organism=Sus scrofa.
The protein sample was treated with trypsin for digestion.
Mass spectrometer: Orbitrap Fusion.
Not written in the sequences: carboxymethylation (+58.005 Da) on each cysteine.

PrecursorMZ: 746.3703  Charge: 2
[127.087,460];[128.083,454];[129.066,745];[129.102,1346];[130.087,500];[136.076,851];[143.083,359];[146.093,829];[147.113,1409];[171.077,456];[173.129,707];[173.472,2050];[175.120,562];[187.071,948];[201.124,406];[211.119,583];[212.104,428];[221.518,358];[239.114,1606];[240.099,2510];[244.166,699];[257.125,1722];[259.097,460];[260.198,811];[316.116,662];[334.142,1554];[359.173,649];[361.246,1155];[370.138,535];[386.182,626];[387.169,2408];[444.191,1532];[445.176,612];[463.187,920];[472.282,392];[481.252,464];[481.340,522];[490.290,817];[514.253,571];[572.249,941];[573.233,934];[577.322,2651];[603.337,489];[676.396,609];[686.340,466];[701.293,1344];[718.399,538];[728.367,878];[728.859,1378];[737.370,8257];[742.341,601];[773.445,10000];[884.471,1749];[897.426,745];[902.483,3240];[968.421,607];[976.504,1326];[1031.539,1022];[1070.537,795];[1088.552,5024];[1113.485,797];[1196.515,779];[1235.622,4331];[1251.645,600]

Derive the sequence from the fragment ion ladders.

Neutral precursor mass: 1490.726 Da, from m/z 746.3703 at charge 2+.

y ladder as read from the C-terminus, with water plus a proton (19.018) as the base:
y1 147.113: +128.095 = K
y2 260.198: +113.085 = L/I
y3 361.246: +101.048 = T
y4 490.290: +129.044 = E
y5 577.322: +87.032 = S
y6 676.396: +99.074 = V
y7 773.445: +97.049 = P
y8 902.483: +129.038 = E
y9 1031.539: +129.056 = E
y10 1088.552: +57.013 = G
y11 1235.622: +147.070 = F
Step from the final y ion to the whole peptide (MH+): 256.11 = tentatively Q + Q

What the steps support is <gap 256.11>FGEEPVSETLK; they leave the rest open. Mass does not tell L from I, so L stands for either.

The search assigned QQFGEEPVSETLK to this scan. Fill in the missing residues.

256.11 = QQ (calculated 256.117)
Total: 1490.725 Da calculated, 1490.726 Da from the precursor.

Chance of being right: 0.99
Ions assigned: 129.102 = y1-18 | 130.087 = y1-17 | 147.113 = y1 | 187.071 = internal-GE | 239.114 = b2-18 | 240.099 = b2-17 | 257.125 = b2 | 260.198 = y2 | 316.116 = internal-GEE | 334.142 = internal-FGE | 361.246 = y3 | 386.182 = b3-18 | 387.169 = b3-17 | 444.191 = b4-17 | 463.187 = internal-FGEE | 472.282 = y4-18 | 490.290 = y4 | 514.253 = internal-PVSET | 572.249 = b5-18 | 573.233 = b5-17 | 577.322 = y5 | 676.396 = y6 | 701.293 = b6-18 | 737.370 = precursor-18^2 | 773.445 = y7 | 884.471 = y8-18 | 902.483 = y8 | 1031.539 = y9 | 1070.537 = y10-18 | 1088.552 = y10 | 1113.485 = b10-18 | 1235.622 = y11